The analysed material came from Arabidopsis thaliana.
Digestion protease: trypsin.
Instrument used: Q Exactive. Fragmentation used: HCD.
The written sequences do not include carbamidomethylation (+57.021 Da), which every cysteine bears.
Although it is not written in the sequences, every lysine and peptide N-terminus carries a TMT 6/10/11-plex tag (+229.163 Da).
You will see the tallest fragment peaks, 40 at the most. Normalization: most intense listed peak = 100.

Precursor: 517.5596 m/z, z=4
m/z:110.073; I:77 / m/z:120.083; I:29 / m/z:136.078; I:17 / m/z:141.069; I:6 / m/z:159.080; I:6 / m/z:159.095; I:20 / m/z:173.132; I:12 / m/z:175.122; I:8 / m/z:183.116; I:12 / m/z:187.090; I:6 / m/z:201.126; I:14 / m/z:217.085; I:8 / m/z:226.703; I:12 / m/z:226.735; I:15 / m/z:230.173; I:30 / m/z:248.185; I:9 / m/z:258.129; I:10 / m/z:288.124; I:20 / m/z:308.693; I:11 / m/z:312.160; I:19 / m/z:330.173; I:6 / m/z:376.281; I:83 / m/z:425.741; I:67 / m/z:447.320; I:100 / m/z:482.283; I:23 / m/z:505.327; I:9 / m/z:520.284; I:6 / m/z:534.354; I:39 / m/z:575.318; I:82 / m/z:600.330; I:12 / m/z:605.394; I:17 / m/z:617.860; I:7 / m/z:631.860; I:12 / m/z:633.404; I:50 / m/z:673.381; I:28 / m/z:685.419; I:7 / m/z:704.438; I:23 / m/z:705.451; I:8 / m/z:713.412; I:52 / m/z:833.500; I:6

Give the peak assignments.
376.281: y1
447.320: y2
534.354: y3
605.394: y4
600.330: b4
713.412: b5
425.741: b6²⁺
482.283: b7²⁺
575.318: b9²⁺
631.860: b10²⁺
673.381: b11-H2O²⁺
685.419: a5
141.069: internal AS-H2O
159.080: internal AS
173.132: internal TV-CO
183.116: internal TV-H2O
201.126: internal TV
312.160: internal DLT-H2O
330.173: internal DLT
110.073: Imm-H
230.173: intact tag

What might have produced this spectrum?
  DSPALHIADLTVASAK (prob. 99%)

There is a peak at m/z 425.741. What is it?
m/z: 425.741 | Ion: b6²⁺ | Description: the first 6 residues (DSPALH), charge 2+

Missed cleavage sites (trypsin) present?
No missed cleavages.